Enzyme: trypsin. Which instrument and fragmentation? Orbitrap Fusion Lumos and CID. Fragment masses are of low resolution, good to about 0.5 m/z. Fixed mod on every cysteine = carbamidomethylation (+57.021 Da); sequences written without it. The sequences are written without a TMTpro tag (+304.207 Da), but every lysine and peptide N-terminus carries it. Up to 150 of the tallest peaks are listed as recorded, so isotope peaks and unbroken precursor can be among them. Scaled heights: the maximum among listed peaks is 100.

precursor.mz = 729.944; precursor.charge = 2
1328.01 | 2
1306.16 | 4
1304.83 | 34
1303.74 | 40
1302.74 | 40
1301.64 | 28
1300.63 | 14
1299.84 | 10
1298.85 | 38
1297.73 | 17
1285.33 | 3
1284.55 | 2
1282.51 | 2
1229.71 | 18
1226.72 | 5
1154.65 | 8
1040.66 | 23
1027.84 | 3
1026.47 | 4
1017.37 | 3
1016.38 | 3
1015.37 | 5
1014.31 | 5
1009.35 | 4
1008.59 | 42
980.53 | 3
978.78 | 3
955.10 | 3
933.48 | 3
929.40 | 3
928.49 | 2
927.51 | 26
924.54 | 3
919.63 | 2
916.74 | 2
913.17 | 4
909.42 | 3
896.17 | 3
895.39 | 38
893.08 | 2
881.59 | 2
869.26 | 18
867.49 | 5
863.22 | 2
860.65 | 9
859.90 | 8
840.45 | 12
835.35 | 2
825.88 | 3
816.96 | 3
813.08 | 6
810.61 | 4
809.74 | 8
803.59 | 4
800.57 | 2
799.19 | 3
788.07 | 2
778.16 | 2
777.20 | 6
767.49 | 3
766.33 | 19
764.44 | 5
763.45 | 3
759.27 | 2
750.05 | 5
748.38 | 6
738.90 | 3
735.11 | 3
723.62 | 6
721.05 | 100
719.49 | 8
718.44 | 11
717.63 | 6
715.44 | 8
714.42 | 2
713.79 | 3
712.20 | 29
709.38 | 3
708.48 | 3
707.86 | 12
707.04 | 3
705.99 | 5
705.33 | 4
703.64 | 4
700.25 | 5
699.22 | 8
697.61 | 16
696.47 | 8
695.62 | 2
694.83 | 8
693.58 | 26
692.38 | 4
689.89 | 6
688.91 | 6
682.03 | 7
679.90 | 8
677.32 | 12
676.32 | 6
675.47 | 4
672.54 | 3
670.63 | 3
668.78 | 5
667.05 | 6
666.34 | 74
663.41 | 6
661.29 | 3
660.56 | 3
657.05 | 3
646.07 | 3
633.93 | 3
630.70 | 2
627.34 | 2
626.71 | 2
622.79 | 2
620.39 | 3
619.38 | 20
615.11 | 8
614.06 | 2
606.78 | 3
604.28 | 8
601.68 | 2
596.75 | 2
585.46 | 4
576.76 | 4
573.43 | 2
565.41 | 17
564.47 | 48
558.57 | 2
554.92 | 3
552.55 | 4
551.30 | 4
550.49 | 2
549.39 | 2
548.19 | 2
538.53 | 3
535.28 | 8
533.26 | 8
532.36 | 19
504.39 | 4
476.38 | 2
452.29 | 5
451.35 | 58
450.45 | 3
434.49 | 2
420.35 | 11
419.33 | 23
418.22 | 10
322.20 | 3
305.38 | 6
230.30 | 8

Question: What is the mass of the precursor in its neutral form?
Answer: Multiplying (m/z − 1.00728) by 2 gives a neutral mass of 1457.873 Da.

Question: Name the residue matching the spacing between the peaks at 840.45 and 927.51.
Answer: The residue matching the gap of 87.06 is serine (S), residue mass 87.03.

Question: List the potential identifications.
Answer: NLSFEIK
Certainty: firm, 99%

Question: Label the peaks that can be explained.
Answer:
y(1)	451.35
y(2)	564.47
y(3)	693.58
y(4)	840.45
y(5)	927.51
y(6)	1040.66
b(1)	419.33
b(2)	532.36
b(3)	619.38
b(4)	766.33
b(5)	895.39
b(6)	1008.59
y(3)-H2O	675.47
a(2)	504.39
precursor-H2O 2+	721.05
y(1) isotope	452.29
b(2) isotope	533.26
y(2) isotope	565.41
b(3) isotope	620.39
b(4) isotope	767.49
y(5) isotope	928.49

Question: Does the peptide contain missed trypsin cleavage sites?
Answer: It has none.